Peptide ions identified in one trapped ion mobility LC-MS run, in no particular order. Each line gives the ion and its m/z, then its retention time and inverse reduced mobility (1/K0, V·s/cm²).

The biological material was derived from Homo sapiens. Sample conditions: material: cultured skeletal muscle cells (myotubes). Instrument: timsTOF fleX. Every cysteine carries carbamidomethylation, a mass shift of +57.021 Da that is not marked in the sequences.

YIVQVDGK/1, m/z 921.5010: 16.0 min, 1/K0 1.268
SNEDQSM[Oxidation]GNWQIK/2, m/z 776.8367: 15.6 min, 1/K0 0.912
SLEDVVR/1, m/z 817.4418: 17.2 min, 1/K0 1.201
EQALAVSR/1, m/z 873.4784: 10.5 min, 1/K0 1.224
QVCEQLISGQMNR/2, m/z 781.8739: 21.1 min, 1/K0 0.929
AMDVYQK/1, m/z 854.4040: 9.8 min, 1/K0 1.220
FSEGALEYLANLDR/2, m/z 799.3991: 44.2 min, 1/K0 0.937
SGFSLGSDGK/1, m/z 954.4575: 15.4 min, 1/K0 1.265
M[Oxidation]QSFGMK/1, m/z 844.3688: 10.4 min, 1/K0 1.214
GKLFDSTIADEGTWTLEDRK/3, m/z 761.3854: 32.9 min, 1/K0 0.929
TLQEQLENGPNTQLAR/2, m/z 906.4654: 24.0 min, 1/K0 0.997
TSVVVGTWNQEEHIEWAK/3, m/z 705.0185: 30.5 min, 1/K0 0.862
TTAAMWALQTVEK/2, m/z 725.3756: 34.0 min, 1/K0 0.893
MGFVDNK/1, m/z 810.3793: 13.0 min, 1/K0 1.184
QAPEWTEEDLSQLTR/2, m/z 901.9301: 34.3 min, 1/K0 0.992
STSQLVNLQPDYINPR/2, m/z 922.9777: 31.9 min, 1/K0 1.006
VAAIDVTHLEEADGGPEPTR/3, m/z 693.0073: 27.2 min, 1/K0 0.865
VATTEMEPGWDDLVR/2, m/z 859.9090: 34.6 min, 1/K0 0.975
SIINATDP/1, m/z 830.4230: 21.9 min, 1/K0 1.193
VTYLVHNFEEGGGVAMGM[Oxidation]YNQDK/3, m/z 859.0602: 29.4 min, 1/K0 0.998
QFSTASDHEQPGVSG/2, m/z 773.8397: 12.6 min, 1/K0 0.902
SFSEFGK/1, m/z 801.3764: 14.4 min, 1/K0 1.183
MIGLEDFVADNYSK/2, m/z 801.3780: 41.0 min, 1/K0 0.943
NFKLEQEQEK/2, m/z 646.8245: 10.2 min, 1/K0 0.882
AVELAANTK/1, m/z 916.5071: 10.5 min, 1/K0 1.263
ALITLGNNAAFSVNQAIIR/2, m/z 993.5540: 45.2 min, 1/K0 1.072
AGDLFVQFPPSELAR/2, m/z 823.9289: 43.2 min, 1/K0 0.973
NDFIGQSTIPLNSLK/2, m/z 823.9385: 37.0 min, 1/K0 0.974
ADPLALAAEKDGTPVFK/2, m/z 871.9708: 30.8 min, 1/K0 1.055
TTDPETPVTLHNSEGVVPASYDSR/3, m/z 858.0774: 25.0 min, 1/K0 0.871
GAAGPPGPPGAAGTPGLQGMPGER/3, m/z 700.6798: 26.4 min, 1/K0 0.858
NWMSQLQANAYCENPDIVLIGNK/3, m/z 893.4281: 47.7 min, 1/K0 0.918
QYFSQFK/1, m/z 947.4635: 18.6 min, 1/K0 1.268
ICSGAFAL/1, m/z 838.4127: 33.4 min, 1/K0 1.195
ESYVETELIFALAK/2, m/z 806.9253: 50.4 min, 1/K0 0.978
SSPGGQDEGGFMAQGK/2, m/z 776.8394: 14.3 min, 1/K0 0.911
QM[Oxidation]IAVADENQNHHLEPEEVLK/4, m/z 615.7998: 22.1 min, 1/K0 0.858
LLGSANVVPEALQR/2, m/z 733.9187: 31.2 min, 1/K0 0.915
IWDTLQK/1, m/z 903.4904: 19.1 min, 1/K0 1.262
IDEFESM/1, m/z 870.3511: 26.3 min, 1/K0 1.211
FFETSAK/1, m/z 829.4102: 12.5 min, 1/K0 1.208